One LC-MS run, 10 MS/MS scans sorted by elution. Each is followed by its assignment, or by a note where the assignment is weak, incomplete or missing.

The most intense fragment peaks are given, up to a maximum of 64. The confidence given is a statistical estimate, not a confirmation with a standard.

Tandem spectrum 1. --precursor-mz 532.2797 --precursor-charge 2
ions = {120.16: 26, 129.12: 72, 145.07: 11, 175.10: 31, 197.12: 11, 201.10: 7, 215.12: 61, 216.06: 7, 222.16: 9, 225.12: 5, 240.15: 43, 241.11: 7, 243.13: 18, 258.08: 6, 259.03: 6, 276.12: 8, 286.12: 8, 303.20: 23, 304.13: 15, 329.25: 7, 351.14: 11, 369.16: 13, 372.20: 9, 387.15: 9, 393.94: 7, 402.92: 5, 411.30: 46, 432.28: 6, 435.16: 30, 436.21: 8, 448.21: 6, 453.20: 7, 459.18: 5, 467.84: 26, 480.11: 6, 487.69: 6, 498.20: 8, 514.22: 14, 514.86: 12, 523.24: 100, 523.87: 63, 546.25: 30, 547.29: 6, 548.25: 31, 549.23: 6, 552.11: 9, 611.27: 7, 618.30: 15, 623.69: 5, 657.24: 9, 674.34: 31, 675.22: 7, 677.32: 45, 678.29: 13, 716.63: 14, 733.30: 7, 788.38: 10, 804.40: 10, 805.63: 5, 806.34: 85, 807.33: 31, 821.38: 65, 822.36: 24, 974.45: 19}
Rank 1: EIFQNEKR - secure
PTMs: none
Mass error: -0.9 ppm
Intensity explained: 43%
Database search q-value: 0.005
Labelled peaks: 523.24 -> p-H2O 2+; 821.38 -> y6; 215.12 -> a2; 411.30 -> y6 2+; 175.10 -> y1; 674.34 -> y5; 546.25 -> y4; 120.16 -> imm(F); 467.84 -> y7 2+; 822.36 -> y6 isotope; 303.20 -> y2; 243.13 -> b2; 804.40 -> y6-NH3; 657.24 -> y5-NH3; 372.20 -> b3-H2O; 286.12 -> y2-NH3; 675.22 -> y5 isotope; 733.30 -> a6; 547.29 -> y4 isotope; 432.28 -> y3; 225.12 -> b2-H2O

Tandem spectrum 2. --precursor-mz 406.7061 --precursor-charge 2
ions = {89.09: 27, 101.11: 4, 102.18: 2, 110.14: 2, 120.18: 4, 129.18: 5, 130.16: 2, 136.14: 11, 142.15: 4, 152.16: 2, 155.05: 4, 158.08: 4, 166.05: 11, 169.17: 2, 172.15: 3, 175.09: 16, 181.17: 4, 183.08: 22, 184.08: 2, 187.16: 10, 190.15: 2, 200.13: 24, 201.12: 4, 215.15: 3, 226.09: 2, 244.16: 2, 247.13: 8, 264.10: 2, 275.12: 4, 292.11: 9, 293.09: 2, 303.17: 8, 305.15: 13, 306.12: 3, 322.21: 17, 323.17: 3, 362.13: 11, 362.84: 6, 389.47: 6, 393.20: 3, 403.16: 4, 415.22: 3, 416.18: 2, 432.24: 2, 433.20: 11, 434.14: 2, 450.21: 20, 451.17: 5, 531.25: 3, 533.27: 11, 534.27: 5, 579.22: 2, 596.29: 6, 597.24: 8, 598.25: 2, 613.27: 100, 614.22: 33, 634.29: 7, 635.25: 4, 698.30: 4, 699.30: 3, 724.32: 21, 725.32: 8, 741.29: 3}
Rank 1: unassigned

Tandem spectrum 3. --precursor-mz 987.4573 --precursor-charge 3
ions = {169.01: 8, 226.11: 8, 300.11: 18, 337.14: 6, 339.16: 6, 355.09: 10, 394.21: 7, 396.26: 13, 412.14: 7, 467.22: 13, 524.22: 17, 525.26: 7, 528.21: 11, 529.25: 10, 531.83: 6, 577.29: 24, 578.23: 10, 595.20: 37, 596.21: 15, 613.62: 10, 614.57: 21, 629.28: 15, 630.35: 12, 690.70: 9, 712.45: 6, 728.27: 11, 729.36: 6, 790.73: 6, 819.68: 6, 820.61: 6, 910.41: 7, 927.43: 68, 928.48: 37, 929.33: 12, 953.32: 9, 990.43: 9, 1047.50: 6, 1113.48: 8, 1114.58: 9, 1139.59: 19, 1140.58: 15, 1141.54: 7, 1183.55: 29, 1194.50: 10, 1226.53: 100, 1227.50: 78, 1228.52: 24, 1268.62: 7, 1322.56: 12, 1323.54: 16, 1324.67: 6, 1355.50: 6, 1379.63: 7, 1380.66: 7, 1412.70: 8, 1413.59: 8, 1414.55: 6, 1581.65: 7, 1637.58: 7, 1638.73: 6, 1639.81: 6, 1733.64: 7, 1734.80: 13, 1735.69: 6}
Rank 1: unknown

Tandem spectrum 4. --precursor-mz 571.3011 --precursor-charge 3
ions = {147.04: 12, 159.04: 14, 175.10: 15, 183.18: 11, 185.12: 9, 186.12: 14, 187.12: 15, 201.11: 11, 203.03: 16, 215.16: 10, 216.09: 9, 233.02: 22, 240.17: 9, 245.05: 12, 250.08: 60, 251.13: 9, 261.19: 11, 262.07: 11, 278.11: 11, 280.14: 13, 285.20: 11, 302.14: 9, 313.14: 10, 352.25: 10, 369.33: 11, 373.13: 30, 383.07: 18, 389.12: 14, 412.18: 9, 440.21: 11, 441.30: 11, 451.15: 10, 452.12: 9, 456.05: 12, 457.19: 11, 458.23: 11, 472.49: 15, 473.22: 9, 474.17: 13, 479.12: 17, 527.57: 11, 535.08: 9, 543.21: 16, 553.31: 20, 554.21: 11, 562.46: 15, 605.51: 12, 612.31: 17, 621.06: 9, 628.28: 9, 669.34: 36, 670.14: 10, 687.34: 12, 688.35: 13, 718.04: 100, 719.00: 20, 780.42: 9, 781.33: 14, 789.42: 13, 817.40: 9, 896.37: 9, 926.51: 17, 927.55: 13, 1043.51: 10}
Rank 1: NYPPWQHTTLSVLR - secure
PTMs: none
Mass error: -1.6 ppm
Intensity explained: 33%
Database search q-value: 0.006
Labelled peaks: 718.04 -> y12 2+; 250.08 -> a2; 669.34 -> y11 2+; 926.51 -> y8; 175.10 -> y1; 159.04 -> imm(W); 688.35 -> y6; 789.42 -> y7; 927.55 -> y8 isotope; 474.17 -> y4; 278.11 -> b2; 621.06 -> y10 2+

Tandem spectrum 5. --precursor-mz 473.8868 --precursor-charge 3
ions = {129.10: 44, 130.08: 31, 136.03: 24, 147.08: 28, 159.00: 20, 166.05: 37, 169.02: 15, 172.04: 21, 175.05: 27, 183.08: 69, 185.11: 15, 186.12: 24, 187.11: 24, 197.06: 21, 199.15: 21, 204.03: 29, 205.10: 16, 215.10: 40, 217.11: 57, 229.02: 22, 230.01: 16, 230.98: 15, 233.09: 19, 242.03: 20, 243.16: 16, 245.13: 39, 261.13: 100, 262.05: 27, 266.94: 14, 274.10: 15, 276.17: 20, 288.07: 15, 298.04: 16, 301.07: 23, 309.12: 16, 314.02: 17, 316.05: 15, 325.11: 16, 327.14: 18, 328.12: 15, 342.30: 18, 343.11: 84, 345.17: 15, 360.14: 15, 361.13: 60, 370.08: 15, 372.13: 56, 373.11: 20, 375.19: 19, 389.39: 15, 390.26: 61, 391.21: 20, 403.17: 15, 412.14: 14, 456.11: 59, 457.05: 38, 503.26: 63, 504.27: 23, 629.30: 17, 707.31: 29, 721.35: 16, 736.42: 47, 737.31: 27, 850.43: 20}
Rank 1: no reliable match

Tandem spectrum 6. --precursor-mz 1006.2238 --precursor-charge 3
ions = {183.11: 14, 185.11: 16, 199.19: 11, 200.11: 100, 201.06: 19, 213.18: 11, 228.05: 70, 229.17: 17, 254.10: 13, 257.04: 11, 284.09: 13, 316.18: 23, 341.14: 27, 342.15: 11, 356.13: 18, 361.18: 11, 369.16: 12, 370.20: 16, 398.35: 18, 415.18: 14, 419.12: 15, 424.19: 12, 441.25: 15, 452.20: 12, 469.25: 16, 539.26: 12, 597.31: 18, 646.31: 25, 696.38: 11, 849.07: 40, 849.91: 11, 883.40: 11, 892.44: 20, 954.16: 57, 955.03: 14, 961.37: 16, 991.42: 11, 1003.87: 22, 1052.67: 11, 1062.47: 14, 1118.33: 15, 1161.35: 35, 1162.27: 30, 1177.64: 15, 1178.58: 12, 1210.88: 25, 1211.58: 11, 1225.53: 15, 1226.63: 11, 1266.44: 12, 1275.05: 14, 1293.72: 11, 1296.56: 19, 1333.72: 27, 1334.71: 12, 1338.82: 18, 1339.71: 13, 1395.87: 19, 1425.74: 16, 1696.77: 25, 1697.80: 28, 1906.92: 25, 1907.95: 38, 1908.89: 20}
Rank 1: none found

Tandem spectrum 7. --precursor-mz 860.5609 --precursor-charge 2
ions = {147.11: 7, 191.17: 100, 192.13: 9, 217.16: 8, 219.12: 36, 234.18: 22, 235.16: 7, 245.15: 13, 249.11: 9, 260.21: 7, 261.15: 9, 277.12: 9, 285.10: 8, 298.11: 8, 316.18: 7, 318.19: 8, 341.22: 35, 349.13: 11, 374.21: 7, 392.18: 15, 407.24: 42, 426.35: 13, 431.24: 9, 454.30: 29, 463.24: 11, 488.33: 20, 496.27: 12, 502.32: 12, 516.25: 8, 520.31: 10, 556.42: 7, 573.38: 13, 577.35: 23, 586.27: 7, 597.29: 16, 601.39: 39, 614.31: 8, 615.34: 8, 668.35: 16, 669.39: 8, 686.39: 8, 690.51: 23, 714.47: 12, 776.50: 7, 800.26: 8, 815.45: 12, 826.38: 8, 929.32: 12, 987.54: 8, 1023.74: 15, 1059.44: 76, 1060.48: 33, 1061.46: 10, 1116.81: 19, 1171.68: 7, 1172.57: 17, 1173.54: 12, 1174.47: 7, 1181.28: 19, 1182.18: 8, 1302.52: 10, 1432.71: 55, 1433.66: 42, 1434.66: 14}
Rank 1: unknown

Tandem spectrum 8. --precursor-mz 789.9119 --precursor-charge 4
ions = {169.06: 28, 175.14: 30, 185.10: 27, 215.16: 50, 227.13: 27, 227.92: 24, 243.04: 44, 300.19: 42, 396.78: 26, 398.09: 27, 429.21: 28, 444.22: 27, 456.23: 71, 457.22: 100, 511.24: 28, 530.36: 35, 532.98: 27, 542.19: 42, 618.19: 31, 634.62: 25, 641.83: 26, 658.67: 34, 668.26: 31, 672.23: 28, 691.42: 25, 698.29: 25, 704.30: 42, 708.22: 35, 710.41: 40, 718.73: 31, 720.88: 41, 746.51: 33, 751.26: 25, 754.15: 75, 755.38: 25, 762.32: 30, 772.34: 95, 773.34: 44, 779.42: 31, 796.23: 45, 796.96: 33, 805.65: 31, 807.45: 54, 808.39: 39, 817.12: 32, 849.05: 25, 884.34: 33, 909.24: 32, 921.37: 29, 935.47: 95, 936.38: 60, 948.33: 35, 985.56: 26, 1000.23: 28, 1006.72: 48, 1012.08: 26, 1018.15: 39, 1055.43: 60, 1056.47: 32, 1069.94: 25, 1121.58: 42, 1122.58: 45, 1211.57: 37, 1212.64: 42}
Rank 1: LADLMEQHQEELATIEALDAGAVYTLALK - probable
PTMs: none
Mass error: +3.9 ppm
Intensity explained: 20%
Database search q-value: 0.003
Labelled peaks: 935.47 -> y9; 936.38 -> y9 isotope; 807.45 -> y7; 1006.72 -> y10; 300.19 -> b3; 1121.58 -> y11; 805.65 -> b14 2+; 921.37 -> b8-NH3; 444.22 -> y4; 185.10 -> b2; 691.42 -> y6-NH3

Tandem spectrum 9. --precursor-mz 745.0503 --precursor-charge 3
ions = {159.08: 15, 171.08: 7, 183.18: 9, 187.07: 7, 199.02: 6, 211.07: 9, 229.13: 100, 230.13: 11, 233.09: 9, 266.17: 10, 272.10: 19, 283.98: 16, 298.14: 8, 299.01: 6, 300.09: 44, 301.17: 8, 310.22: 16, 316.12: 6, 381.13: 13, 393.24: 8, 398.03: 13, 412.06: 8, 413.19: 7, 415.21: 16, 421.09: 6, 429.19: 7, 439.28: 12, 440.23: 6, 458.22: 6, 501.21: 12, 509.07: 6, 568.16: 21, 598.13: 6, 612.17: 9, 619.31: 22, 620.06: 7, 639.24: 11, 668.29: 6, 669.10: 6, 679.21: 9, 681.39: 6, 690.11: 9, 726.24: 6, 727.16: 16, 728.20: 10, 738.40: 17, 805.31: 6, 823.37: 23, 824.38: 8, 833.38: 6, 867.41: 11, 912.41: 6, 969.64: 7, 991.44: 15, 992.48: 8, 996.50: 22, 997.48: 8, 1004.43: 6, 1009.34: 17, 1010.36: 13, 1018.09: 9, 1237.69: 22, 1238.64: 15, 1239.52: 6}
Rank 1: LWEPLVEEPPADQWKWPI - secure
PTMs: none
Mass error: +1.6 ppm
Intensity explained: 43%
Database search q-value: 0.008
Labelled peaks: 229.13 -> y2; 300.09 -> b2; 996.50 -> b8; 1237.69 -> y10; 619.31 -> y10 2+; 272.10 -> a2 or y4 2+; 738.40 -> b6; 415.21 -> y3; 1238.64 -> y10 isotope; 159.08 -> imm(W); 639.24 -> b5; 867.41 -> b7; 211.07 -> y2-H2O; 997.48 -> b8 isotope; 429.19 -> b3

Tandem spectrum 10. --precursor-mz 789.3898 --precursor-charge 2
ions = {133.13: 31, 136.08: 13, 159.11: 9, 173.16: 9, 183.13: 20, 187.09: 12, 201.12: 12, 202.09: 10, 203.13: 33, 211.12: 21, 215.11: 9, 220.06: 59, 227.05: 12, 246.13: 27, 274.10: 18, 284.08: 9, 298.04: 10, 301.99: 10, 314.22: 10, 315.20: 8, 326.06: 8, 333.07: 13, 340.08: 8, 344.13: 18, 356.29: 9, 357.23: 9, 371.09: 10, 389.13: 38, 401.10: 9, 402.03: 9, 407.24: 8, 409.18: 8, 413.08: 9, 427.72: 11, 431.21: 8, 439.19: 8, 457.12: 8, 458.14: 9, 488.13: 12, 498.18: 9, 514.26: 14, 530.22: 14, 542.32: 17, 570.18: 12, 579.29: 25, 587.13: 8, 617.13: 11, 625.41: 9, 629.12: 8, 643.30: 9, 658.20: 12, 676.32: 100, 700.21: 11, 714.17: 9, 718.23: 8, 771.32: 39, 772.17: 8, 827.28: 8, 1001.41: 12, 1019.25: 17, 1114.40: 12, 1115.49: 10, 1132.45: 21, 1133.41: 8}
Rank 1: SWDVETATELLLSN - secure
PTMs: none
Mass error: +1.9 ppm
Intensity explained: 42%
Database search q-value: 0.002
Labelled peaks: 220.06 -> y2; 771.32 -> b7-H2O; 389.13 -> b3; 203.13 -> y2-NH3; 133.13 -> y1; 246.13 -> a2; 1132.45 -> b10; 274.10 -> b2; 542.32 -> y5-NH3; 333.07 -> y3; 1114.40 -> b10-H2O; 1001.41 -> b9-H2O; 488.13 -> b4; 700.21 -> b6-H2O; 617.13 -> b5; 371.09 -> b3-H2O; 1115.49 -> b10-H2O isotope; 159.11 -> imm(W); 718.23 -> b6; 1133.41 -> b10 isotope; 772.17 -> b7-H2O isotope

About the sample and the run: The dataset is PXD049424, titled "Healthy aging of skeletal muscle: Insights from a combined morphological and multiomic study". The sample was sourced from Homo sapiens. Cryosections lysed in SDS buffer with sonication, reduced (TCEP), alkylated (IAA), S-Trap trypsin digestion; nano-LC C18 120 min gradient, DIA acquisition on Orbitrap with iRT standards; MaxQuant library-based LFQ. The sample: material: skeletal muscle biopsy; clinical group: healthy (no neuromuscular disorder); extract: whole tissue protein lysate, tryptic digest. The digest was prepared with trypsin. The instrument in this experiment was Orbitrap Fusion Lumos; ions were fragmented by HCD. Fragment masses are of low resolution, good to about 0.5 m/z.